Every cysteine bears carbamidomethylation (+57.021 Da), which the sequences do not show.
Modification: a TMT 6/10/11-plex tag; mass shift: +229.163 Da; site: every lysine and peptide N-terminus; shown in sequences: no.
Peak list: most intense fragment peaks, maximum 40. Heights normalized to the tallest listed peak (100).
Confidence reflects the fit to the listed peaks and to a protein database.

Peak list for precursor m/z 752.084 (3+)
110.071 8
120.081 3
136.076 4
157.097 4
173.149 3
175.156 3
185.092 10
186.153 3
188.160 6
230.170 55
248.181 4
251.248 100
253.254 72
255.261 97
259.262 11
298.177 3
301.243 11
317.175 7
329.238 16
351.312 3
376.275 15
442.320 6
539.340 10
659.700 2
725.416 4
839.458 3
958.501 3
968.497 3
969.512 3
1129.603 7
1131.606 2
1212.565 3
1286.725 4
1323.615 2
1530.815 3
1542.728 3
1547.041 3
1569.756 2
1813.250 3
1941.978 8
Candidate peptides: {"VINKEEDENWYK": "99%"}
Modified residues: only the fixed ones; Formula: C94[13C]12H163N20[15N]3O30; Theoretical neutral mass: 2253.2250 Da; Share of listed intensity explained: 27%; From protein: Growth factor receptor-binding protein 2 (MGAL_10B069296, A0A8B6FJI3); Residues: 27-38; Observed mass: 2253.230 Da
Identified fragments: [(136.076, "imm. Y"), (230.170, "tag ion"), (301.243, "a1"), (329.238, "b1"), (376.275, "y1"), (442.320, "b2"), (539.340, "y2"), (725.416, "y3"), (839.458, "y4"), (968.497, "y5"), (1212.565, "y7"), (1286.725, "b7"), (1323.615, "y8-H2O")]

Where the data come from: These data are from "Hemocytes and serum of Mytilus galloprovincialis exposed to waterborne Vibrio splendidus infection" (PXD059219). Material from Mytilus galloprovincialis was analysed. Mediterranean mussels were challenged with waterborne Vibrio splendidus for 24 hours and hemolymph proteomes were compared with unchallenged controls. Hemocytes and serum were analysed separately, each as a TMT 10-plex of 5 control and 5 infected pools, fractionated into 8 high-pH fractions. The digest was prepared with trypsin. Data were collected on LTQ Orbitrap Elite.